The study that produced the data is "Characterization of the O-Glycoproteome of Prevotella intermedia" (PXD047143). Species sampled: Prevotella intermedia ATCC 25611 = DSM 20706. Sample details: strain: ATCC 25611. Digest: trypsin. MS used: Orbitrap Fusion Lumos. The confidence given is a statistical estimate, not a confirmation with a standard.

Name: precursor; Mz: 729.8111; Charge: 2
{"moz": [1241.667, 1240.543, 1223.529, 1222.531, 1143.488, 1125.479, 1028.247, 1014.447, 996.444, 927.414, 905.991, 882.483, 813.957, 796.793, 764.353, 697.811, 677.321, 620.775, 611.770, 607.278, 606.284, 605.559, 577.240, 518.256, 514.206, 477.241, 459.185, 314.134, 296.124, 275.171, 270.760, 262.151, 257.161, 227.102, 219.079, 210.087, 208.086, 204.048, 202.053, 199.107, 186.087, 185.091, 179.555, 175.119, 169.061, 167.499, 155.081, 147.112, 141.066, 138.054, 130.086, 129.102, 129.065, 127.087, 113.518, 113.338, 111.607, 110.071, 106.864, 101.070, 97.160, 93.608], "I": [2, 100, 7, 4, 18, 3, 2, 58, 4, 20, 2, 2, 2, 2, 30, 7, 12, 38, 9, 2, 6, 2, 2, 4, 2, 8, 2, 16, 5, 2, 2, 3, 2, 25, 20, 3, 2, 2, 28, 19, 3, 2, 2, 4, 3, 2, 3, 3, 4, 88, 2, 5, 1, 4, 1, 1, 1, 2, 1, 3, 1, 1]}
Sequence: AM[+15.9949]PESYSAENTSR
Certainty: 0.99
Cleavages seen: 10 of 12; Order not fixed by the main ion series: A1-M2, N10-T11
Peak labels: 155.081 = b2-CH4SO, 175.119 = y1, 199.107 = int PE-CO, 219.079 = b2, 227.102 = int PE, 262.151 = y2, 296.124 = int PES-H2O, 314.134 = int PES, 477.241 = y4, 606.284 = y5, 611.770 = y11-H2O++, 620.775 = y11++, 677.321 = y6, 697.811 = precursor-CH4SO++, 764.353 = y7, 927.414 = y8, 996.444 = y9-H2O, 1014.447 = y9, 1125.479 = y10-H2O, 1143.488 = y10, 1222.531 = y11-H2O, 1240.543 = y11